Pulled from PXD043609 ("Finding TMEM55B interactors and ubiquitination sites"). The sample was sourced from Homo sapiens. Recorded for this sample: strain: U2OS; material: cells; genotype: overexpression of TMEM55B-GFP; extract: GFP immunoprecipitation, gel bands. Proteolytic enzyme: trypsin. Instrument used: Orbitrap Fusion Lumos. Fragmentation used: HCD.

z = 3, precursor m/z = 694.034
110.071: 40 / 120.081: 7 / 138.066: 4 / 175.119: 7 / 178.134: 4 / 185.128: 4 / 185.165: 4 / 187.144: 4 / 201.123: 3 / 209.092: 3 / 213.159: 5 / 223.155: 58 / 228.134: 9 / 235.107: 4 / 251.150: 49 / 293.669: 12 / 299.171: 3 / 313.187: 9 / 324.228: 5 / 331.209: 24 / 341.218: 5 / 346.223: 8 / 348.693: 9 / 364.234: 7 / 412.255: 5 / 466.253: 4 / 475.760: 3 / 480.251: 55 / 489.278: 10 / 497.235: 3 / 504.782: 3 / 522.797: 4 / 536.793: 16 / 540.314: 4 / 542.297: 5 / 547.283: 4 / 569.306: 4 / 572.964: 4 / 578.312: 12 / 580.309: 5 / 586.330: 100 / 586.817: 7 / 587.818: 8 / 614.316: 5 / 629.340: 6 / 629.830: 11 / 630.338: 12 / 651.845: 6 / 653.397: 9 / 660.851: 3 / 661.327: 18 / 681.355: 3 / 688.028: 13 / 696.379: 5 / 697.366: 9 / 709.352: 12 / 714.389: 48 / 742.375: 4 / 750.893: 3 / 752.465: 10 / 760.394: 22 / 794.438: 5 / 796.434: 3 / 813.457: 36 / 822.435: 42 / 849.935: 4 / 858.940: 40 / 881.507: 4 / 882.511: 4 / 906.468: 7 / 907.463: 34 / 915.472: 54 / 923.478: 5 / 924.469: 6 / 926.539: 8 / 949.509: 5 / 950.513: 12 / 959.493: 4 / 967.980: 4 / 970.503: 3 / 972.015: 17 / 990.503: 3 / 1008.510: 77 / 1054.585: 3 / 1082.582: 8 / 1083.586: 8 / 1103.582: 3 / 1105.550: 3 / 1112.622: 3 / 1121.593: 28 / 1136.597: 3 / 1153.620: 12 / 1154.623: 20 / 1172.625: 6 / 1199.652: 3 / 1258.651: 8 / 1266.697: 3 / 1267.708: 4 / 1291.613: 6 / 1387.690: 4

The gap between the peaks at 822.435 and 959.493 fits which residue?
Observed 137.058, residue mass 137.059, matched to histidine (H).

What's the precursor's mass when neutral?
By the relation M = (m/z − 1.00728) × 3, M is 2079.080 Da.

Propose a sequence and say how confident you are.
HIISELEHLTFVNTDVGR, 99%

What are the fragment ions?
1008.510 is y9; 223.155 is a2; 480.251 is b8(2+); 915.472 is y16(2+); 251.150 is b2; 822.435 is b7; 110.071 is imm(H); 907.463 is y8; 1121.593 is y10; 331.209 is y3; 760.394 is y7; 661.327 is y6; 972.015 is y17(2+); 536.793 is b9(2+); 688.028 is p-H2O(3+); 578.312 is b10-H2O(2+); 629.830 is y11(2+); 1258.651 is y11; 346.223 is b3-H2O; 906.468 is y16-H2O(2+); 120.081 is imm(F); 175.119 is y1; 364.234 is b3; 651.845 is b11-H2O(2+); 794.438 is a7; 580.309 is b5; 959.493 is b8; 547.283 is y5; 1387.690 is y12; 660.851 is b11(2+); 990.503 is y9-H2O; 750.893 is y13(2+); 1103.582 is y10-H2O; 201.123 is int. IS

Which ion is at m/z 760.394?
At m/z 760.394: y7, corresponding to the last 7 residues (VNTDVGR), charge 1+.

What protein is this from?
Pleckstrin homology domain-containing family M member 1 (PLEKHM1, Q9Y4G2), residues 100 to 117.